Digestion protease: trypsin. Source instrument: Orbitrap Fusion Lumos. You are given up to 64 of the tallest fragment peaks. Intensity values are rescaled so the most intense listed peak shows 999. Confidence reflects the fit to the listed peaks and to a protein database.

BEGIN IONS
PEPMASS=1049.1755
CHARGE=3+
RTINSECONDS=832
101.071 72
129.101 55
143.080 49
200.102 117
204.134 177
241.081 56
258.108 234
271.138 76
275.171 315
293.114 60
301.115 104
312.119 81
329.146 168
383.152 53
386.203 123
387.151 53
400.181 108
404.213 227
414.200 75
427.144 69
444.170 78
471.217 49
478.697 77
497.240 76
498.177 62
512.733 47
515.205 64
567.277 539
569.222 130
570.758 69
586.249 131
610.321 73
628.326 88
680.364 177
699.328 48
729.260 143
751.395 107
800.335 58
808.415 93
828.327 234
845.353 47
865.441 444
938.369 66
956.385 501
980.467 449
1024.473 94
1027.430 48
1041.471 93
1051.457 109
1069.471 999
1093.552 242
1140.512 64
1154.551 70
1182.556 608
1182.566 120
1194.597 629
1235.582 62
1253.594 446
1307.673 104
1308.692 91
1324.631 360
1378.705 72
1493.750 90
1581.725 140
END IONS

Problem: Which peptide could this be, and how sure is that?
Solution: GTSADHC[+57.0215]VQLIAAQEADAITLDGGAIYEAGK 99%

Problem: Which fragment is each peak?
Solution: 101.071 is imm Q, 129.101 is y1-H2O, 143.080 is int AA, 200.102 is int AQ, 204.134 is y2, 258.108 is int QE, 271.138 is int AAQ, 275.171 is y3, 293.114 is int YE, 301.115 is int DGGA, 329.146 is int AQE, 386.203 is y4-H2O, 387.151 is int EADA, 400.181 is int AAQE, 404.213 is y4, 444.170 is int QEAD, 478.697 is b9++, 567.277 is y5, 680.364 is y6, 729.260 is b7, 751.395 is y7, 800.335 is a8, 808.415 is y8, 828.327 is b8, 865.441 is y9, 938.369 is b9-H2O, 956.385 is b9, 980.467 is y10, 1041.471 is a10, 1051.457 is b10-H2O, 1069.471 is b10, 1093.552 is y11, 1182.556 is b11, 1194.597 is y12, 1235.582 is b12-H2O, 1253.594 is b12, 1307.673 is y13, 1324.631 is b13, 1378.705 is y14, 1493.750 is y15, 1581.725 is b15

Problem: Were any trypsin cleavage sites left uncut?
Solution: No, none.

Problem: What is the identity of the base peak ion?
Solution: The peak at m/z 1069.471 is assigned to b10, which represents the first 10 residues (GTSADHCVQL), charge 1+.